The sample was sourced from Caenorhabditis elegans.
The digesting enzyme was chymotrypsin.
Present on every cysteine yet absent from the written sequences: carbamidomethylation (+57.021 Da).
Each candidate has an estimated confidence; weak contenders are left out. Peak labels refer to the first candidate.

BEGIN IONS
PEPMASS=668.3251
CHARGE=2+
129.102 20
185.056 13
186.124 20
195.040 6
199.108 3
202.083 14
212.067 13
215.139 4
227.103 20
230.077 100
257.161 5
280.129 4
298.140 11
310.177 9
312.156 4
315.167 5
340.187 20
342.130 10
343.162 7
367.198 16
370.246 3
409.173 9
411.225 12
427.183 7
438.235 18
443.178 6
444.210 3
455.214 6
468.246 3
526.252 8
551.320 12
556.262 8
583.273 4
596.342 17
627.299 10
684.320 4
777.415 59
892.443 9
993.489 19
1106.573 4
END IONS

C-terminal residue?
Y, that is, tyrosine.

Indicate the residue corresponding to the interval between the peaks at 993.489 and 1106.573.
The difference is 113.084, which corresponds to leucine or isoleucine (L/I), residue mass 113.084.

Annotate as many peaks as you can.
* 186.124 = int(GK)
* 199.108 = int(PE-CO)
* 202.083 = a2
* 212.067 = b2-H2O
* 215.139 = int(IT)
* 227.103 = int(PE)
* 230.077 = b2
* 257.161 = int(AGK)
* 310.177 = y2
* 315.167 = a3
* 340.187 = int(PEL)
* 342.130 = int(DPE)
* 343.162 = b3
* 367.198 = y3
* 370.246 = int(LAGK)
* 411.225 = int(PELA)
* 427.183 = b4-NH3
* 438.235 = y4
* 443.178 = int(TDPE)
* 444.210 = b4
* 455.214 = int(DPEL)
* 468.246 = int(PELAG)
* 551.320 = y5
* 596.342 = int(PELAGK)
* 777.415 = y7
* 892.443 = y8
* 993.489 = y9
* 1106.573 = y10

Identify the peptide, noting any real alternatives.
DNITDPELAGKY
Confidence: 0.99

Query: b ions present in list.
b2, b3 and b4.